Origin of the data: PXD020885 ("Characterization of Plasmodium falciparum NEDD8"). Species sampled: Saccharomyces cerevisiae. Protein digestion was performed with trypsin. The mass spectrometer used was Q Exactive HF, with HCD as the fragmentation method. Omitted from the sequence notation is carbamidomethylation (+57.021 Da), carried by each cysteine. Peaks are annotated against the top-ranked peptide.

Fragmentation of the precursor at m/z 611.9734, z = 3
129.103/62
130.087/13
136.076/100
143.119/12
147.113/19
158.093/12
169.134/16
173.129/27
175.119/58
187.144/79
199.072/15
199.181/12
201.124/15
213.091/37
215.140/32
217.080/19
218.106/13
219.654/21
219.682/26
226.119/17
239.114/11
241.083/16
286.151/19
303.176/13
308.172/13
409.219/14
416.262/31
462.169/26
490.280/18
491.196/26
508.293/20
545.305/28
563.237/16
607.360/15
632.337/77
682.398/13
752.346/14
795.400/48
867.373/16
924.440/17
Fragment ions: 175.119 y1 +R | 303.176 y2 +Q | 416.262 y3 +L | 545.305 y4 +E | 632.337 y5 +S | 795.400 y6 +Y | 924.440 y7 +E | 308.172 b3 +LGH | 409.219 b4 +T | 508.293 b5 +V | 607.360 b6 +V | 158.093 y1-NH3 | 286.151 y2-NH3 | 490.280 b5-H2O | 143.119 a2 | 173.129 internal TV-CO | 199.072 internal SE-H2O | 201.124 internal TV | 217.080 internal SE | 239.114 internal HT | 136.076 immonium Y
Shortlist:
1. LGHTVVSSEEYSELQR (prob. 99%)
Formula: C78H124N22O29 | Calculated monoisotopic mass: 1832.8905 Da | Error: +4.3 ppm | Intensity explained: 55% | Backbone bonds with an ion: 11 of 15 | Protein: Nuclear migration protein NUM1 (NUM1, Q00402) | Position in protein: 772-787 | Measured neutral mass: 1832.898 Da